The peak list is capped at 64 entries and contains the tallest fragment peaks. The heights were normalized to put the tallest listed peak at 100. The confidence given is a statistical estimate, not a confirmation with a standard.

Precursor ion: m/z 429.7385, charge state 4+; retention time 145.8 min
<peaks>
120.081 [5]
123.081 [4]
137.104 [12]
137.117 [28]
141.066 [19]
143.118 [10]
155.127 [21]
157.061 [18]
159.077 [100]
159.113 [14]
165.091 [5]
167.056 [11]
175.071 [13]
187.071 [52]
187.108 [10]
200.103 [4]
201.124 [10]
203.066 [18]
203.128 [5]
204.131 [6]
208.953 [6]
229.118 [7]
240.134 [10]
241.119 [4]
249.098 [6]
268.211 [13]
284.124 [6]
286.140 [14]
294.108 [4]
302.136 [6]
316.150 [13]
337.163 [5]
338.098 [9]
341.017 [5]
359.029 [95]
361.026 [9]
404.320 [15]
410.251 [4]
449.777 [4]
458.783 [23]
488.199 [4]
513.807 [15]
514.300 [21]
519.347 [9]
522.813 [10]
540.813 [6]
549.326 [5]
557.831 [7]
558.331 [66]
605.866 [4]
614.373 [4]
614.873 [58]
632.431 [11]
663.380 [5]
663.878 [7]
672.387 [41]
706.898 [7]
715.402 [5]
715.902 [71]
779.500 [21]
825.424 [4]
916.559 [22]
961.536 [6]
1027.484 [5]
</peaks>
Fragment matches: 155.13 y1; 268.21 y2; 404.32 y3; 519.35 y4; 632.43 y5; 779.50 y6; 916.56 y7; 458.78 y7^2+; 522.81 y8^2+; 558.33 y9^2+; 614.87 y10^2+; 410.25 y10^3+; 672.39 y11^2+; 715.90 y12^2+; 187.07 b2; 286.14 b3; 488.20 b5; 137.12 y1-18; 449.78 y7-18^2+; 513.81 y8-18^2+; 514.30 y8-17^2+; 549.33 y9-18^2+; 605.87 y10-18^2+; 663.38 y11-18^2+; 663.88 y11-17^2+; 706.90 y12-18^2+; 159.08 a2; 159.11 VS-28 internal; 175.07 SD-28 internal; 187.11 VS internal; 200.10 AQ internal; 201.12 DL-28 internal; 203.07 SD internal; 229.12 DL internal; 284.12 VSD-18 internal; 302.14 VSD internal; 316.15 SDL internal; 337.16 AQH internal; 120.08 immonium F
Assignment: DAVSDLAQHFLDK(+8.01)IK(+8.01)
Estimated confidence: 99%
PTMs: a heavy SILAC label on K13 and a heavy SILAC label on K15; Monoisotopic mass: 1714.9225 Da; Precursor mass error: +1.4 ppm; Intensity explained: 73%; Bond coverage: 13 of 14; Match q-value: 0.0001; From protein: T-complex protein 1 subunit delta (CCT4, Q9VK69); Location: 301-315; Precursor neutral mass: 1714.925 Da; Residues the ladder does not order: D1-A2

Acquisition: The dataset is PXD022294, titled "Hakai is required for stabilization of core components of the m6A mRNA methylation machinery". Sample source (organism): Drosophila melanogaster. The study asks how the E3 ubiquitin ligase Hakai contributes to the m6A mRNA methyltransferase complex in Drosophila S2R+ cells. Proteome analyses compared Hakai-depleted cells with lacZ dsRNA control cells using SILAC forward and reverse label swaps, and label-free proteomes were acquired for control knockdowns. Experimental condition: strain: S2R+; material: cells; silac mix: Hakai knockdown (heavy) vs lacZ control knockdown (light), forward. Protein cleavage by trypsin. Instrument: Q Exactive Plus; fragmentation: HCD.